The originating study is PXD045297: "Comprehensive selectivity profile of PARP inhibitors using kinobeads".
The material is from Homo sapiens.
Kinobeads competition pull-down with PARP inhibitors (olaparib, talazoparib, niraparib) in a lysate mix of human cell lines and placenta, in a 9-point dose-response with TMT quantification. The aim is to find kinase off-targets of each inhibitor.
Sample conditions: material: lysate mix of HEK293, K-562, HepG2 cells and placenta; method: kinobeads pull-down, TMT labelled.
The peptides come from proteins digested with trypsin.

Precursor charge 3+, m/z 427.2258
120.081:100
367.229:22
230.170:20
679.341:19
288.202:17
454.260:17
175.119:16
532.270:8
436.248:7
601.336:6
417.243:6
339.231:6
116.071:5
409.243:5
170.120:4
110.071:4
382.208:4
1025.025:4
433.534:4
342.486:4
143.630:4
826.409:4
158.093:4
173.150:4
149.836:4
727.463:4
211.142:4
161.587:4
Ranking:
1. [TMT6plex]-HSFFDELR | 99%
Mods: a TMT 6/10/11-plex tag on the N-terminus
Chemical formula: C56[13C]4H87N14[15N]O16
Monoisotopic mass: 1278.6560 Da
Precursor mass error: -0.3 ppm
Matched intensity: 81%
Cleavages seen: 7 of 7
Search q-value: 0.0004
Termini: one end was not made by the enzyme
Fragment assignments:
110.071,immonium H
120.081,immonium F
158.093,y1-NH3
175.119,y1
230.170,whole tag
288.202,y2
339.231,a1
367.229,b1
417.243,y3
436.248,b2-H2O
454.260,b2
532.270,y4
679.341,y5
826.409,y6